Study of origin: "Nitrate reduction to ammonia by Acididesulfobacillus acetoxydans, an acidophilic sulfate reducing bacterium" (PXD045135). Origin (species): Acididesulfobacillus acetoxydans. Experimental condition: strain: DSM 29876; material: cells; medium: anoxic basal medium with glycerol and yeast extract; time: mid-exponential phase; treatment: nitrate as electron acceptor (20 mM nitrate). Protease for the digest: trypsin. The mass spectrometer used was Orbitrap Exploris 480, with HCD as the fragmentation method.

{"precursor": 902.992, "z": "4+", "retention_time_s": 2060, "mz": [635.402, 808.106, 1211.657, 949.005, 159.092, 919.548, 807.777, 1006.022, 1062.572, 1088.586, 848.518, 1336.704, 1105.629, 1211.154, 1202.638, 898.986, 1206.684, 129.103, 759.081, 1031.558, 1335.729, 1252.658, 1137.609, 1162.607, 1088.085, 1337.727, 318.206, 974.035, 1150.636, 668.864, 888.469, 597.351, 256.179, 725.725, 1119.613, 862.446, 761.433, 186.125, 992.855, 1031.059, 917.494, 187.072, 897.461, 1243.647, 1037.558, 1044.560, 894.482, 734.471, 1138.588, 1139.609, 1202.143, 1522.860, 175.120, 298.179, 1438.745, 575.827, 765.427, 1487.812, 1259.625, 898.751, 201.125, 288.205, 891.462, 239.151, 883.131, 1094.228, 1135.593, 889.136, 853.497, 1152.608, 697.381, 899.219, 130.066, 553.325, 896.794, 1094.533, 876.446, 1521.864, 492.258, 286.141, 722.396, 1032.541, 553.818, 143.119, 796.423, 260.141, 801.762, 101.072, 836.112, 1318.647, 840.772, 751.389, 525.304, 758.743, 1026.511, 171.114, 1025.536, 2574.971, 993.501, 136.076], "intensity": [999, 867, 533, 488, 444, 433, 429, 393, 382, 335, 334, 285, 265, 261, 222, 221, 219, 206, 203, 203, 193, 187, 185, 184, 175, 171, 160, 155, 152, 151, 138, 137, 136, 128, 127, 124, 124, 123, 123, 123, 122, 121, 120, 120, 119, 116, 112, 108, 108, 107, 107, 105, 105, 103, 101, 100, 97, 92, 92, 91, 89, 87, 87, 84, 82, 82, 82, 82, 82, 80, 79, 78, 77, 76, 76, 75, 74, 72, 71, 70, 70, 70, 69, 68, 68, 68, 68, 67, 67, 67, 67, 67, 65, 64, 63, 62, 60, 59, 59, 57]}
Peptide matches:
1) VRPPFPAQSGLWGKPTNINNVETWANVPHILR: almost certain, 99%
Measured neutral mass: 3607.939 Da
Fragment assignments: 101.072 (imm. Q); 143.119 (int(GL-CO)); 159.092 (imm. W); 171.114 (int(GL)); 175.120 (y1); 186.125 (int(GK)); 239.151 (b2-NH3); 256.179 (b2); 288.205 (y2); 318.206 (y5++); 553.325 (y9++); 575.827 (b11++); 597.351 (b5); 635.402 (y5); 668.864 (b12++); 697.381 (b13++); 725.725 (b20+++); 734.471 (y6); 758.743 (b21+++); 761.433 (b14++); 801.762 (b22+++); 848.518 (y7); 888.469 (y15++); 897.461 (b24+++); 898.751 (p-NH3++++); 917.494 (b17++); 919.548 (y8); 974.035 (b18++); 1031.059 (b19++); 1031.558 (b19++ isotope); 1037.558 (b10); 1044.560 (y18++); 1088.085 (b20++); 1088.586 (y9-NH3); 1105.629 (y9); 1137.609 (b21++); 1150.636 (b11); 1202.143 (b22++); 1202.638 (b22++ isotope); 1206.684 (y10); 1243.647 (b23-H2O++); 1252.658 (b23++); 1335.729 (y11); 1336.704 (b12); 1521.864 (b14); 1522.860 (b14 isotope)